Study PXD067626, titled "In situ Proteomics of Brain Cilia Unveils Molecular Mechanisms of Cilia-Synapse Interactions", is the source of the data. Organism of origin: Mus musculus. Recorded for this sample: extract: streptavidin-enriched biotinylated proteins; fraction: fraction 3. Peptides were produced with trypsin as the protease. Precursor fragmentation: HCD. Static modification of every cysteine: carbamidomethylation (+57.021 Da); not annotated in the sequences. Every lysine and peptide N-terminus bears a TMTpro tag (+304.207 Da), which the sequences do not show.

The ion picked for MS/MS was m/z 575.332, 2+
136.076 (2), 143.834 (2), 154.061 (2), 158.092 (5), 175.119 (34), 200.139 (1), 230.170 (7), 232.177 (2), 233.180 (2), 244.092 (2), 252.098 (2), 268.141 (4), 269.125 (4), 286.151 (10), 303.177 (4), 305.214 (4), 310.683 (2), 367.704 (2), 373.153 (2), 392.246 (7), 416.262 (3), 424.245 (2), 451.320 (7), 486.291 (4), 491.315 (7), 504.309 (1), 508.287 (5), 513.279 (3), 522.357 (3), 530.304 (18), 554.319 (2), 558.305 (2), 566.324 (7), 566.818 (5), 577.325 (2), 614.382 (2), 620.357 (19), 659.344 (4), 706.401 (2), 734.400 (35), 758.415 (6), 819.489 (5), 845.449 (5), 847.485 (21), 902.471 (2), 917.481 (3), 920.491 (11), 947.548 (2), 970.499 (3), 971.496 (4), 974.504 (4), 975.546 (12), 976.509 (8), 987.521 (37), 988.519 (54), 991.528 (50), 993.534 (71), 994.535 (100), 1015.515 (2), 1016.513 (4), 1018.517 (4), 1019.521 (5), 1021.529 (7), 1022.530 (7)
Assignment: SVENIQR
Chance of being right: 0.99
Modifications: only the fixed ones; Formula: C42[13C]7H85N13[15N]2O16; Matched intensity: 32%; Backbone bonds with an ion: 6 of 6; Protein match: Junction plakoglobin (Jup, Q02257); Residues: 596-602; Protein's organism: Mus musculus; Precursor neutral mass: 1148.649 Da; Termini: one end was not made by the enzyme
Annotation:
734.400	b4
175.119	y1
847.485	b5
620.357	b3
530.304	y4
975.546	b6
286.151	y2-NH3
491.315	b2
392.246	b1
566.324	p-H2O++
758.415	y6
158.092	y1-NH3
819.489	a5
566.818	p-NH3++
305.214	cleaved tag
659.344	y5
303.177	y2
416.262	y3
513.279	y4-NH3
947.548	a6
706.401	a4